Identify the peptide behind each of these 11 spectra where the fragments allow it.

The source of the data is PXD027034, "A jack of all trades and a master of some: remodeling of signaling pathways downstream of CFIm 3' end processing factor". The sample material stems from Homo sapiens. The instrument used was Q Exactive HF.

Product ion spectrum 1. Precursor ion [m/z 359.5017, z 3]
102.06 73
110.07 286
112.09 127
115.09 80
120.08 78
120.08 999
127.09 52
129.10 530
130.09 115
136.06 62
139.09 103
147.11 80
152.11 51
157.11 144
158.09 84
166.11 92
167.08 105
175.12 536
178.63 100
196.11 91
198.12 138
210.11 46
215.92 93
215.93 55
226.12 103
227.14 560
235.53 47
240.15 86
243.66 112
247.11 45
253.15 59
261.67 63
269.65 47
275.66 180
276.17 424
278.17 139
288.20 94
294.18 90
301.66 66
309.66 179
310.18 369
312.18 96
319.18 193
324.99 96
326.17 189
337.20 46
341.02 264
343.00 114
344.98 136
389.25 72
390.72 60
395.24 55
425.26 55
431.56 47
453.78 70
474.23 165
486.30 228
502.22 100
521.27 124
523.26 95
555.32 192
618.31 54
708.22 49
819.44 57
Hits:
#1 KS(+79.97)KS(+79.97)PTLR (confidence 99%)
Ions assigned: y(1) at 175.12; y(2) at 288.20; y(3) at 389.25; y(4) at 486.30; y(4)^2 at 243.66; y(1)-H2O at 157.11; y(1)-NH3 at 158.09; y(5)-H3PO4 at 555.32; y(5)-H3PO4^2 at 278.17; b(2)-H3PO4 at 198.12; b(4)-H3PO4^2 at 247.11; R-NH3 immonium at 112.09

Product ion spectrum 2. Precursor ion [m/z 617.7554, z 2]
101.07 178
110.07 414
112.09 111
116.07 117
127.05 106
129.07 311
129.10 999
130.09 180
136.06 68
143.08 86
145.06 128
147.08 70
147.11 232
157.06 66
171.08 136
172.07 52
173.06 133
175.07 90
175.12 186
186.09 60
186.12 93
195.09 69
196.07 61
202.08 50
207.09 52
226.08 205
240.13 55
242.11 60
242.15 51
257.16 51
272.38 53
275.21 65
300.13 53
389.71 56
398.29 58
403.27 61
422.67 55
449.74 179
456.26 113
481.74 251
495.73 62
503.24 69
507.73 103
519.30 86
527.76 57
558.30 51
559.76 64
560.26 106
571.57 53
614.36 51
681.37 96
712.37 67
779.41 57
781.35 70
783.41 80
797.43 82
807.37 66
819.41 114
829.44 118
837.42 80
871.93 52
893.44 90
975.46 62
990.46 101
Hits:
#1 SSS(+79.97)DM(+15.99)DLQKK (confidence 85%)
#2 S(+79.97)SSDM(+15.99)DLQKK (confidence 10%)
Ions assigned under the best match: y(1) at 147.11; y(2) at 275.21; y(3) at 403.27; y(6)^2 at 389.71; y(7) at 893.44; b(2) at 175.07; y(1)-H2O at 129.10; y(1)-NH3 at 130.09; y(7)-CH4SO at 829.44; y(8)-H3PO4^2 at 481.74; b(2)-H2O at 157.06; a(2) at 147.08; Q immonium at 101.07

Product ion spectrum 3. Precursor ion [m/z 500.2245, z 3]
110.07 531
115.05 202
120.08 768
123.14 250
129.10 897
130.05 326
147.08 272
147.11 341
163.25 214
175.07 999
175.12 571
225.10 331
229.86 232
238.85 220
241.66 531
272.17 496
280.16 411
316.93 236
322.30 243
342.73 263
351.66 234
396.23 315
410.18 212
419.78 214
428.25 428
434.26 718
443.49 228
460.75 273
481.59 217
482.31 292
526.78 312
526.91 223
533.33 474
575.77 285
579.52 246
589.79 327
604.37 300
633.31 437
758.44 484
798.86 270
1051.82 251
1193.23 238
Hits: unknown

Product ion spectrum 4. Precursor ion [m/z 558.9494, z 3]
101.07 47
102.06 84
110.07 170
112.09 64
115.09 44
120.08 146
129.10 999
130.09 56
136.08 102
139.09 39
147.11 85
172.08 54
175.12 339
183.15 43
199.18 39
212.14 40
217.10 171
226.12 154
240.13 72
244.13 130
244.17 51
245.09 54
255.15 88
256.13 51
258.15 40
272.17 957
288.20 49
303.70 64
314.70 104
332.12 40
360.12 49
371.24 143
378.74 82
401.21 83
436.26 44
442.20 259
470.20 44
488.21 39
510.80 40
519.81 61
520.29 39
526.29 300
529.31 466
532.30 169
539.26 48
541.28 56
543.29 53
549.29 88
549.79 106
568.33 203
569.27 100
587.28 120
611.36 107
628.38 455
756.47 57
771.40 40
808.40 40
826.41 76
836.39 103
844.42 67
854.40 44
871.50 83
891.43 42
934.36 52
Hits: no reliable match

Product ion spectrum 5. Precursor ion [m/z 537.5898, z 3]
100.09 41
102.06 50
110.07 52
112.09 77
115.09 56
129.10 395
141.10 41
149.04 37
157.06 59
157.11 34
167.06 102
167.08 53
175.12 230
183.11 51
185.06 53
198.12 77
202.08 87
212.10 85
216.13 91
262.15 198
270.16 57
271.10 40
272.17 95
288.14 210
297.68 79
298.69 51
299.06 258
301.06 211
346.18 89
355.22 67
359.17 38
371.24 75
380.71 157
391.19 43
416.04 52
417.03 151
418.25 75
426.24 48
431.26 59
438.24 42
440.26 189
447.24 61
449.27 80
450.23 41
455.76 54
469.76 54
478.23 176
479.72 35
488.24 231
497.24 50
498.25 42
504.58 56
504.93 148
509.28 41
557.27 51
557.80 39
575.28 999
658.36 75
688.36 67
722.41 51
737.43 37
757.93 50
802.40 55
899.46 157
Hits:
#1 SNS(+79.97)KSKPNLPSESR (confidence 90%)
Ions assigned: y(1) at 175.12; y(2) at 262.15; y(3) at 391.19; y(4) at 478.23; y(5) at 575.28; y(5)^2 at 288.14; y(6) at 688.36; y(7) at 802.40; y(8) at 899.46; y(8)^2 at 450.23; y(10)^2 at 557.80; b(2) at 202.08; y(1)-H2O at 157.11; y(5)-H2O at 557.27; b(2)-NH3 at 185.06; b(3)-H3PO4 at 271.10; b(9)-H3PO4^2 at 469.76; precursor-H3PO4^3 at 504.93; internal KS-H2O at 198.12; internal PN at 212.10; internal KS at 216.13; E immonium at 102.06; R-NH3 immonium at 112.09

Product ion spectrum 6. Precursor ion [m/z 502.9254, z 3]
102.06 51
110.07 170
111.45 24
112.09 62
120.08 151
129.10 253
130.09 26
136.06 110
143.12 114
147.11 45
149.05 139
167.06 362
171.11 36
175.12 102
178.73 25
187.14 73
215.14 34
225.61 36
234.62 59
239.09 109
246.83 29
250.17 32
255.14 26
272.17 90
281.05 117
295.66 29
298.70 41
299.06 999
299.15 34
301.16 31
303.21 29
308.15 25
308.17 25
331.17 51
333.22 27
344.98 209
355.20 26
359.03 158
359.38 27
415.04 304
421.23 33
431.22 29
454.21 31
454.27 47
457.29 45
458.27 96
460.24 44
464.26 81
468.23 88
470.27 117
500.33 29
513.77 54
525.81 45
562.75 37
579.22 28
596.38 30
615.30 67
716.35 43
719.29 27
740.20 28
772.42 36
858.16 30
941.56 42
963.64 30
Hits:
#1 LKRPTPTFHS(+79.97)SR (confidence 55%)
#2 LKRPTPTFHSS(+79.97)R (confidence 40%)
Ions assigned under the best match: y(1) at 175.12; b(5) at 596.38; b(5)^2 at 298.70; b(8) at 941.56; y(3)-H3PO4 at 331.17; y(4)-H3PO4 at 468.23; y(4)-H3PO4^2 at 234.62; y(5)-H3PO4 at 615.30; y(5)-H3PO4^2 at 308.15; y(6)-H3PO4 at 716.35; precursor-H3PO4^3 at 470.27; H immonium at 110.07; R-NH3 immonium at 112.09; F immonium at 120.08

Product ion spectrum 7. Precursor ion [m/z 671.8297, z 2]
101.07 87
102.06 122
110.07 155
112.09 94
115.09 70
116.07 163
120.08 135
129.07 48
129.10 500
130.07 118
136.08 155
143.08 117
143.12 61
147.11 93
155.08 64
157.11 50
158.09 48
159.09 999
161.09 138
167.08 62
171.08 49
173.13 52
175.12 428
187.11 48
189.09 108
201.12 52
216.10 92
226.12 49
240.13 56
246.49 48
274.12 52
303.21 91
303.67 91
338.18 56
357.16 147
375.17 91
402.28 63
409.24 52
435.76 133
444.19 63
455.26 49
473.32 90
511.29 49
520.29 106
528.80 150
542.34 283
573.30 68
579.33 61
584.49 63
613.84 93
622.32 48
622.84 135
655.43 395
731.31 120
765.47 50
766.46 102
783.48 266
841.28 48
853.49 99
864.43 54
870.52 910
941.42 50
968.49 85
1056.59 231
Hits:
#1 STWSQLS(+79.97)AVKR (confidence 99%)
Ions assigned: y(1) at 175.12; y(2) at 303.21; y(3) at 402.28; y(4) at 473.32; y(8) at 968.49; b(2) at 189.09; b(3) at 375.17; y(1)-H2O at 157.11; y(1)-NH3 at 158.09; y(5)-H3PO4 at 542.34; y(6)-H3PO4 at 655.43; y(7)-H3PO4 at 783.48; y(7)-NH3 at 864.43; y(8)-H3PO4 at 870.52; y(8)-H3PO4^2 at 435.76; y(9)-H3PO4 at 1056.59; y(9)-H3PO4^2 at 528.80; y(10)-H3PO4^2 at 579.33; b(2)-H2O at 171.08; b(3)-H2O at 357.16; b(4)-H2O at 444.19; a(2) at 161.09; precursor-H3PO4^2 at 622.84; internal SQ at 216.10; internal WS at 274.12; Q immonium at 101.07; R-NH3 immonium at 112.09; W immonium at 159.09

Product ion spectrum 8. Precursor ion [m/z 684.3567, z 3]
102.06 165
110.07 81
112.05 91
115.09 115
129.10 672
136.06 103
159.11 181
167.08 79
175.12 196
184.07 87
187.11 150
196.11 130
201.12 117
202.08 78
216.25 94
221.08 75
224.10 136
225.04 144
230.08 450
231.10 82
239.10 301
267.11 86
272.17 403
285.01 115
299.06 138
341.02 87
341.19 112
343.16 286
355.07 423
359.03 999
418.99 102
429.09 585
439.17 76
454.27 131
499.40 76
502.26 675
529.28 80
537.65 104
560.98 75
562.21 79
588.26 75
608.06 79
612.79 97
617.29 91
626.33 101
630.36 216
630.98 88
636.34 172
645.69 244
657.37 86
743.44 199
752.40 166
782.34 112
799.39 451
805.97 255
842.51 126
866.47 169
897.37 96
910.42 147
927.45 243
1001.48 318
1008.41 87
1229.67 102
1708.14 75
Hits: no reliable match

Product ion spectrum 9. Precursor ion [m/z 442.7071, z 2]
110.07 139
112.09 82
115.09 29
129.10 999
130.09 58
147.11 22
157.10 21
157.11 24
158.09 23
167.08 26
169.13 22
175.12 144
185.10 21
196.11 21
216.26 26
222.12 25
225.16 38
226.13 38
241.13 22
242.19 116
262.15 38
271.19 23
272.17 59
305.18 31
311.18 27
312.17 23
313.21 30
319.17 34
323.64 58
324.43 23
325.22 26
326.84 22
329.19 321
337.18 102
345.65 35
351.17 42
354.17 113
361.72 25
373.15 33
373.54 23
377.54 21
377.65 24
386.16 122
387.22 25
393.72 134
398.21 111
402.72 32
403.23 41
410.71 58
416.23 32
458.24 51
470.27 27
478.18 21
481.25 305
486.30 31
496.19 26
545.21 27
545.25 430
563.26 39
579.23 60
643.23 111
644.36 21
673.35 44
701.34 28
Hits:
#1 LKM(+15.99)S(+79.97)PGR (confidence 99%)
Ions assigned: y(1) at 175.12; y(3) at 329.19; y(4) at 496.19; y(5) at 643.23; y(6)^2 at 386.16; b(2) at 242.19; y(1)-H2O at 157.11; y(1)-NH3 at 158.09; y(3)-H2O at 311.18; y(3)-NH3 at 312.17; y(4)-H3PO4 at 398.21; y(4)-H2O at 478.18; y(5)-H3PO4 at 545.25; y(5)-CH4SO at 579.23; y(6)-H3PO4 at 673.35; y(6)-H3PO4^2 at 337.18; y(6)-CH4SO^2 at 354.17; y(6)-NH3^2 at 377.65; b(2)-NH3 at 225.16; b(3)-CH4SO at 325.22; b(4)-H3PO4 at 458.24; precursor-H3PO4^2 at 393.72; precursor-CH4SO^2 at 410.71; R-NH3 immonium at 112.09

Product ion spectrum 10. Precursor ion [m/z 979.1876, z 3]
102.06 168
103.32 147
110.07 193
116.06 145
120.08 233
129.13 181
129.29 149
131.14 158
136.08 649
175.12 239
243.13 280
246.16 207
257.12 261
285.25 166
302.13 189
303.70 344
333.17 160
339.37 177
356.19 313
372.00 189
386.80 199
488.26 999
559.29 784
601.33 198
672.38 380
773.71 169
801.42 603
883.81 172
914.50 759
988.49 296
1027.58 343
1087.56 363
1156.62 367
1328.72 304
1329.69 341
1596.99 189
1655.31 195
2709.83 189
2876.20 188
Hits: no peptide assigned

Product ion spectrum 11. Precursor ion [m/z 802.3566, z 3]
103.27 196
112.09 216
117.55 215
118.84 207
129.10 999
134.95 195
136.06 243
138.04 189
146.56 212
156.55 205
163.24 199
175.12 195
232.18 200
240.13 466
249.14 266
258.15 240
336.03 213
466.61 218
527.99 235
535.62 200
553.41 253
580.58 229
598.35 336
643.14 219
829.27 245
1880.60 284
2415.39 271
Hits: no peptide assigned